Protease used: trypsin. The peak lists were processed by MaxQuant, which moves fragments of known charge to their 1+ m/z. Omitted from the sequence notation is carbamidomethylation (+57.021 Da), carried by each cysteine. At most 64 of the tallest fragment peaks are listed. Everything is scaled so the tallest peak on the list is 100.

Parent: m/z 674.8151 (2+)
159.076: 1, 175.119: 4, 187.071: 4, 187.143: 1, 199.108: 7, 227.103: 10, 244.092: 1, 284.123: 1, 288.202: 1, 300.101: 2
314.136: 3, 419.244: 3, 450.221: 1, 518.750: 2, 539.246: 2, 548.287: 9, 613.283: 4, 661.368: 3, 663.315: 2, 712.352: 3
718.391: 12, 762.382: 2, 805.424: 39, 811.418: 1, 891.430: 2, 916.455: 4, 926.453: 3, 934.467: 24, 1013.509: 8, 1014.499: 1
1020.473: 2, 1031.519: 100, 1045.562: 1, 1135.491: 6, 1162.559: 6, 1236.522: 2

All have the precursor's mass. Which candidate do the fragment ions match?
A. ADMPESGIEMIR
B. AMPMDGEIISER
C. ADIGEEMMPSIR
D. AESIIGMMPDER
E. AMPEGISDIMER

The answer is ADMPESGIEMIR, option A.

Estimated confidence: confident, 99%
Annotation: 1031.52 (y9) | 805.42 (y7) | 934.47 (y8) | 718.39 (y6) | 227.10 (internal PE) | 548.29 (y4) | 1013.51 (y9-H2O) | 199.11 (internal PE-CO) | 1162.56 (y10) | 613.28 (internal PESGIE) | 916.46 (y8-H2O) | 175.12 (y1) | 187.07 (b2) | 314.14 (internal PES) | 661.37 (y5) | 419.24 (y3) | 300.10 (b3-H2O) | 1014.50 (y9-NH3) | 159.08 (a2) | 288.20 (y2)